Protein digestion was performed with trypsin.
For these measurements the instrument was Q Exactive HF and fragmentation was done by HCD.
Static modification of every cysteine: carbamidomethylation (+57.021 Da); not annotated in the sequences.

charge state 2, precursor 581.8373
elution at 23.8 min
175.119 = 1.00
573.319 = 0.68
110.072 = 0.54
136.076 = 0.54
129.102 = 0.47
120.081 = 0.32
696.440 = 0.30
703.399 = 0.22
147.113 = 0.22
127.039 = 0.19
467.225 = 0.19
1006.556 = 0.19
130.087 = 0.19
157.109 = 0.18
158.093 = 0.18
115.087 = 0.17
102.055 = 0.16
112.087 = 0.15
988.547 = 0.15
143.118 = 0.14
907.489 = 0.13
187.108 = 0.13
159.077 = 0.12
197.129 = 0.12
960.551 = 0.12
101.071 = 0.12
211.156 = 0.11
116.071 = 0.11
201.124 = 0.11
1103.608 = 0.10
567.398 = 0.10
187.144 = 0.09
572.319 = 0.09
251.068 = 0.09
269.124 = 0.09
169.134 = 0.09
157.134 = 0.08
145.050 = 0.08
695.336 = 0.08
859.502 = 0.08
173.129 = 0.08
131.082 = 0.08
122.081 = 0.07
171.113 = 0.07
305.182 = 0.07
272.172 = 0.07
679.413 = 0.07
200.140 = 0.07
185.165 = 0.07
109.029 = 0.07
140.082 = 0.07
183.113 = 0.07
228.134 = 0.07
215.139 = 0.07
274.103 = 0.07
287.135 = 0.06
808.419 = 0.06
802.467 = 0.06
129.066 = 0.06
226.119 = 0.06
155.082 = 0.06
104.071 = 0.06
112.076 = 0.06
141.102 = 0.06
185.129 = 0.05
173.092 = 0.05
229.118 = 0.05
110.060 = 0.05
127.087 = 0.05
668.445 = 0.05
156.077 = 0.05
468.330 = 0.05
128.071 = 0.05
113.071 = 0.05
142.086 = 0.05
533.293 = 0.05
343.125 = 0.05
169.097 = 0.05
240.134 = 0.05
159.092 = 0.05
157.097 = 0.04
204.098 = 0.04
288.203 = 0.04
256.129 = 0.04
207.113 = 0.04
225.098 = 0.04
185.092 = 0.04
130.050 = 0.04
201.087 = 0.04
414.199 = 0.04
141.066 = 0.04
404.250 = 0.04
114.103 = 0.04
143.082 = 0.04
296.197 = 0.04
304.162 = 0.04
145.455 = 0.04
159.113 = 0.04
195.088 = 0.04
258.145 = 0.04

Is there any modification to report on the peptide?
None.

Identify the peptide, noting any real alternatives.
RVVIVEYER
Match confidence: very strong

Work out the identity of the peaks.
{"102.055": "E immonium", "112.087": "R-17 immonium", "136.076": "Y immonium", "157.109": "y1-18", "158.093": "y1-17", "175.119": "y1", "287.135": "y2-17", "304.162": "y2", "467.225": "y3", "468.330": "b4", "567.398": "b5", "573.319": "precursor-17^2+", "668.445": "a6", "679.413": "b6-17", "695.336": "y5", "696.440": "b6", "808.419": "y6", "859.502": "b7", "907.489": "y7", "960.551": "a8", "988.547": "b8", "1006.556": "y8"}